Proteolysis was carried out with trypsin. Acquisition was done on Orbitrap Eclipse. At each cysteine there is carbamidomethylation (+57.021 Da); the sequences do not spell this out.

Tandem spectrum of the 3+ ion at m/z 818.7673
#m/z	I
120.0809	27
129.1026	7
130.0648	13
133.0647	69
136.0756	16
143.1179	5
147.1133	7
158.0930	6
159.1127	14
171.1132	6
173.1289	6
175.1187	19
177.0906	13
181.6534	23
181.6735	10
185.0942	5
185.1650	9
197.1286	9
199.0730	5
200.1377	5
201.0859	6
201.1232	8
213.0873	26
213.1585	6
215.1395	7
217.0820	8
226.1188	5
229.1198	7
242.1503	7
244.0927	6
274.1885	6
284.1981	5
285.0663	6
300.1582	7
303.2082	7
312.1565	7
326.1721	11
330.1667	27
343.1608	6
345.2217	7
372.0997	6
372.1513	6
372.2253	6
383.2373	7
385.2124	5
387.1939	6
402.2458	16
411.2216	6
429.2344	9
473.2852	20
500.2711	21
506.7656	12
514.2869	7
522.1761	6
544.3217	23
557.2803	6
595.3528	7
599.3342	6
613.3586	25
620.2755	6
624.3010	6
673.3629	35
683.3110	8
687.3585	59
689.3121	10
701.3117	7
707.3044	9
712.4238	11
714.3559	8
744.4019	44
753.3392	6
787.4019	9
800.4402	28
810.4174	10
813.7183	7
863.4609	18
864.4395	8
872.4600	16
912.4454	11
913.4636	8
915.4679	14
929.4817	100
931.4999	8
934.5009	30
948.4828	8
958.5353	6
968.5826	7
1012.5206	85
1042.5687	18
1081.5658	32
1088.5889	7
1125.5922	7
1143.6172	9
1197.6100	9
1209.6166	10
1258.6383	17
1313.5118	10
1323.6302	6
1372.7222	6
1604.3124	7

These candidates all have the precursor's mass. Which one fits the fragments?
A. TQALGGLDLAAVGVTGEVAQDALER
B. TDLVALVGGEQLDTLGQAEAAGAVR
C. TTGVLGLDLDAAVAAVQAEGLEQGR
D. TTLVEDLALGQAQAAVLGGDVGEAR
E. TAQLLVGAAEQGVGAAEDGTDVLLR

The answer is B, TDLVALVGGEQLDTLGQAEAAGAVR. Totals of matched b and y ions: 1 for A, 19 for B, 1 for C, 1 for D and 2 for E.

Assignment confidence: high, 99%
Peaks accounted for: [(158.0930, "y1-NH3"), (175.1187, "y1"), (199.0730, "b2-H2O"), (217.0820, "b2"), (244.0927, "internal-GGE"), (274.1885, "y2"), (284.1981, "internal-LVA"), (312.1565, "b3-H2O"), (330.1667, "b3"), (343.1608, "internal-VGGE"), (345.2217, "y3"), (372.1513, "internal-GGEQ"), (402.2458, "y4"), (411.2216, "b4-H2O"), (429.2344, "b4"), (473.2852, "y5"), (500.2711, "b5"), (544.3217, "y6"), (595.3528, "b6-H2O"), (613.3586, "b6"), (673.3629, "y7"), (712.4238, "b7"), (744.4019, "y8"), (872.4600, "y9"), (912.4454, "y10-NH3"), (929.4817, "y10"), (1042.5687, "y11"), (1125.5922, "y12-H2O"), (1143.6172, "y12"), (1258.6383, "y13")]